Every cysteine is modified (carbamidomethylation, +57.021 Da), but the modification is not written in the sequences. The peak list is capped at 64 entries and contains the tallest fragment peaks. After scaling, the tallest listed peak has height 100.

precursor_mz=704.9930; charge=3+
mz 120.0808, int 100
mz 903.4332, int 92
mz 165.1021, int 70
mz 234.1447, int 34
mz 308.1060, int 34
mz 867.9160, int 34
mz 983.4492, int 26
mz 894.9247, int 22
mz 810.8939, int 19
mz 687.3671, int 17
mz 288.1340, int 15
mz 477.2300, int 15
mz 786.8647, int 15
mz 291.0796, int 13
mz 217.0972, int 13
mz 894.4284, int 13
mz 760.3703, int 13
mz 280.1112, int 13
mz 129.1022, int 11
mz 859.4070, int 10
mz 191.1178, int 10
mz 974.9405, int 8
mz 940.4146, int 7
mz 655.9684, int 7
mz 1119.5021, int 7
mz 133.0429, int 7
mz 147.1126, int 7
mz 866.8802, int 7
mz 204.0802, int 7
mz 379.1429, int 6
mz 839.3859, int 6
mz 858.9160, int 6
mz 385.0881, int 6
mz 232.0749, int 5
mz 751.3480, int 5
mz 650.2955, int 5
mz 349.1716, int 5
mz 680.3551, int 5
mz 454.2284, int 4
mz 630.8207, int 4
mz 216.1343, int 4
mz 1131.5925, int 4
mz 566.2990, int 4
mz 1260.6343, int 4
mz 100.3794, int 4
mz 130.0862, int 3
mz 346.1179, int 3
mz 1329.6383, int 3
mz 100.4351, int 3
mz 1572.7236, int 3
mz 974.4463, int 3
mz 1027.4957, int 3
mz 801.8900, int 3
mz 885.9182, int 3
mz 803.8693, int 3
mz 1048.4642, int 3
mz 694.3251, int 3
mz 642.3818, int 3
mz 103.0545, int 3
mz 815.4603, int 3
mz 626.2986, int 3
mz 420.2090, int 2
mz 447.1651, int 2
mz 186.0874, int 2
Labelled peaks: 147.1126: y1; 234.1447: y2; 349.1716: y3; 420.2090: y4; 477.2300: y5; 687.3671: y7; 815.4603: y8; 1131.5925: y10; 566.2990: y10 2+; 1260.6343: y11; 630.8207: y11 2+; 680.3551: y12 2+; 760.3703: y13 2+; 810.8939: y14 2+; 867.9160: y15 2+; 903.4332: y16 2+; 983.4492: y17 2+; 655.9684: y17 3+; 308.1060: b2; 379.1429: b3; 940.4146: b16 2+; 129.1022: y1-H2O; 130.0862: y1-NH3; 216.1343: y2-H2O; 801.8900: y14-H2O 2+; 858.9160: y15-H2O 2+; 859.4070: y15-NH3 2+; 894.4284: y16-H2O 2+; 894.9247: y16-NH3 2+; 974.4463: y17-H2O 2+; 280.1112: a2; 186.0874: internal-AN; 204.0802: internal-CA-CO; 232.0749: internal-CA; 346.1179: internal-CAN; 447.1651: internal-CANT; 454.2284: internal-PIGAD; 120.0808: F immonium; 133.0429: C(cam) immonium
Best candidate: FCANTCVECRKPIGADSK [almost certain]
Elemental formula: C86H141N27O29S3; Calculated mass: 2111.9551 Da; Precursor mass error: +1.0 ppm; Matched intensity: 72%; Bonds covered: 15 of 17; Taxon: Homo sapiens; Precursor neutral mass: 2111.957 Da

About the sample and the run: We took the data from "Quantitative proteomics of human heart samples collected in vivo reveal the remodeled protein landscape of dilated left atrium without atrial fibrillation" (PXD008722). The sample material stems from Homo sapiens. The sample: material: right atrium biopsy; clinical group: mitral valve regurgitation; fraction: 8. Protease used: trypsin. The instrument in this experiment was Q Exactive; ions were fragmented by HCD.